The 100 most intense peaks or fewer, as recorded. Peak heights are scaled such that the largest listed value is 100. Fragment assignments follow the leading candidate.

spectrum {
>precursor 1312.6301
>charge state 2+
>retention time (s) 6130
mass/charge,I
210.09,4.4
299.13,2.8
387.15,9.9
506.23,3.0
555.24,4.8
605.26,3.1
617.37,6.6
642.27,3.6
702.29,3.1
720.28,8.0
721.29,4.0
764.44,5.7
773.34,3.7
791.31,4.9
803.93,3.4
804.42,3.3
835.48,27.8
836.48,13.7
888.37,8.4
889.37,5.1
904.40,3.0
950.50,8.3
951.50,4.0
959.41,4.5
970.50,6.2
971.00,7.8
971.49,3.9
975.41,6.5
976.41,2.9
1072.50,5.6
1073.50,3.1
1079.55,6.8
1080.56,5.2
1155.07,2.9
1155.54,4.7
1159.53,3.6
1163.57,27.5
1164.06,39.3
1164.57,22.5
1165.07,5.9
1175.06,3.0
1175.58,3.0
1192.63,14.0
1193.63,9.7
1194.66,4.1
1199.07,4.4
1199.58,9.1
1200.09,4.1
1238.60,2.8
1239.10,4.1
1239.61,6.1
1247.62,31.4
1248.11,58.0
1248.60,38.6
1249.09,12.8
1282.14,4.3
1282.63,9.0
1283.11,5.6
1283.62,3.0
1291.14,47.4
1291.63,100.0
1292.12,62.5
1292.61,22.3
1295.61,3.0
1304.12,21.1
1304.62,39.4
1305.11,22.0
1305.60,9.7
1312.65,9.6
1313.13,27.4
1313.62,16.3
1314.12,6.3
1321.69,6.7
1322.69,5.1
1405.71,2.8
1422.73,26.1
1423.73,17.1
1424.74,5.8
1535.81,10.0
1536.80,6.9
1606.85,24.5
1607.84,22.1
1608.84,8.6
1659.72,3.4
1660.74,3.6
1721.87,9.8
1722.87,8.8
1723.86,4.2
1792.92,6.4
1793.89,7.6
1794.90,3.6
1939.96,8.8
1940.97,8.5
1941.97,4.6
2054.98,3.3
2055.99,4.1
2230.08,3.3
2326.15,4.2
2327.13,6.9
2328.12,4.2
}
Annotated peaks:
210.09 → b(2)-H2O
299.13 → b(3)
387.15 → internal PSSD
555.24 → internal PAPSSD
605.26 → internal PSSDFA
617.37 → y(5)
764.44 → y(6)
803.93 → y(14)++
835.48 → y(7)
836.48 → y(7) 13C
950.50 → y(8)
951.50 → y(8) 13C
970.50 → y(17)++
971.00 → y(17)++ 13C
971.49 → y(17)++ 13C2
1079.55 → y(9)
1080.56 → y(9) 13C
1163.57 → y(21)++
1164.06 → y(21)++ 13C
1164.57 → y(21)++ 13C2
1165.07 → y(21)++ 13C3
1192.63 → y(10)
1193.63 → y(10) 13C
1199.07 → y(22)++
1199.58 → y(22)++ 13C
1200.09 → y(22)++ 13C2
1238.60 → y(23)-H2O++
1239.10 → y(23)-H2O++ 13C
1239.61 → y(23)-H2O++ 13C2
1247.62 → y(23)++
1248.11 → y(23)++ 13C
1248.60 → y(23)++ 13C2
1304.12 → parent-NH3++
1304.62 → parent-NH3++ 13C
1305.11 → parent-NH3++ 13C2
1305.60 → parent-NH3++ 13C3
1321.69 → y(11)
1322.69 → y(11) 13C
1405.71 → y(12)-NH3
1422.73 → y(12)
1423.73 → y(12) 13C
1424.74 → y(12) 13C2
1535.81 → y(13)
1606.85 → y(14)
1607.84 → y(14) 13C
1608.84 → y(14) 13C2
1721.87 → y(15)
1722.87 → y(15) 13C
1792.92 → y(16)
1939.96 → y(17)
1940.97 → y(17) 13C
1941.97 → y(17) 13C2
2054.98 → y(18)
2055.99 → y(18) 13C
2326.15 → y(21)
Candidates, best first:
1. (+43.01)-SPAPSSDFADAITELEDAFSRQVK (99%)
Calculated monoisotopic mass: 2623.2402 Da
Error: +2.1 ppm
Cleavages seen: 17 of 23
Order taken from the database: P4-S6, S20-K24

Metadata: The sample was prepared from Homo sapiens. Digestion enzyme: trypsin. Peptides were fragmented with HCD.